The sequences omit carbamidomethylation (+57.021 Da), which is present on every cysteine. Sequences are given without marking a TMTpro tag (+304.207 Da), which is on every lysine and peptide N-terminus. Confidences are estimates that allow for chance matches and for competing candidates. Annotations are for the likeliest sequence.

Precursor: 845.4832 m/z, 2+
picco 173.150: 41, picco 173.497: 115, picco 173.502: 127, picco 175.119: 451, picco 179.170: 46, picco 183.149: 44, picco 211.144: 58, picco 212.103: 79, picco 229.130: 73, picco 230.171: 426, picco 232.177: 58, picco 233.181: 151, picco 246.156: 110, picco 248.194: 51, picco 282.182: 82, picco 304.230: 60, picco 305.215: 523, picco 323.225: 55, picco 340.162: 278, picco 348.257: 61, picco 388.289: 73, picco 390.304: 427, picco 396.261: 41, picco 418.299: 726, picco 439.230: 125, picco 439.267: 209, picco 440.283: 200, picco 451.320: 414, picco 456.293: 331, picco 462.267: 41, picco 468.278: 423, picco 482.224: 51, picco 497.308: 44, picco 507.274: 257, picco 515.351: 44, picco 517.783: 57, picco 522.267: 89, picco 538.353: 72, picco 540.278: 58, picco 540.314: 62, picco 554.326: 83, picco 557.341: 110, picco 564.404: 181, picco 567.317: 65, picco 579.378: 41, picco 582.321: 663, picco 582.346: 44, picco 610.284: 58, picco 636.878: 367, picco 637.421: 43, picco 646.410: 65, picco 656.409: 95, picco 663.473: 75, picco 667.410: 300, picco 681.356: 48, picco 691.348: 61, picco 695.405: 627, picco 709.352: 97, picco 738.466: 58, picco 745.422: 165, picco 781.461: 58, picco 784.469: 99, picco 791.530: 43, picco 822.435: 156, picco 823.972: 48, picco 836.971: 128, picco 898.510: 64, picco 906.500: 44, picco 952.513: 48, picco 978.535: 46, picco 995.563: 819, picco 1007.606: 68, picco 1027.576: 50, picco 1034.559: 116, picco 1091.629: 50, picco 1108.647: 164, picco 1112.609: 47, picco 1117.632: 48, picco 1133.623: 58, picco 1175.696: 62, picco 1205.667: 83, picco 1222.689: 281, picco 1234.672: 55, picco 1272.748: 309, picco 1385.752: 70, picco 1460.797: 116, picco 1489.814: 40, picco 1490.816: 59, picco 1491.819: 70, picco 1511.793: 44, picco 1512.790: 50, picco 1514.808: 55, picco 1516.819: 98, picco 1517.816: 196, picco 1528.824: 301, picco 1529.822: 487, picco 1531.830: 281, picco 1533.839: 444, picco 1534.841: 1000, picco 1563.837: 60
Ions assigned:
y1 175.12
y2-NH3 229.13
y2 246.16
internal-PLA 282.18
whole tag 305.22
internal-PNQ 340.16
internal-NLPN 439.23
y4-NH3 439.27
a1 440.28
y4 456.29
b1 468.28
internal-PNQVT 540.28
y5-NH3 540.31
a2 554.33
y5 557.34
b2 582.32
y6 656.41
a3 667.41
b3 695.41
y7 784.47
precursor-NH3(2+) 836.97
y8 898.51
b5 906.50
y9-NH3 978.54
y9 995.56
b6 1034.56
y10-NH3 1091.63
y10 1108.65
b7 1133.62
y11-NH3 1205.67
y11 1222.69
b8 1234.67
Proposed peptides:
1) YNLPNQVTPLAR (confidence 99%)
PTMs: only the fixed ones
Elemental formula: C70[13C]7H125N19[15N]2O21
Theoretical neutral mass: 1688.9534 Da
Mass error: -0.9 ppm
Matched intensity: 42%
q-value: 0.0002
Source protein: Protein bassoon (Bsn, O88778)
Stretches of unproven order: P9-L10

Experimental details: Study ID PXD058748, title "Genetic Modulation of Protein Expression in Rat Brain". The biological material was derived from Rattus norvegicus. Recorded for this sample: material: whole brain. The peptides result from digestion with trypsin. Setup: Orbitrap Fusion, HCD.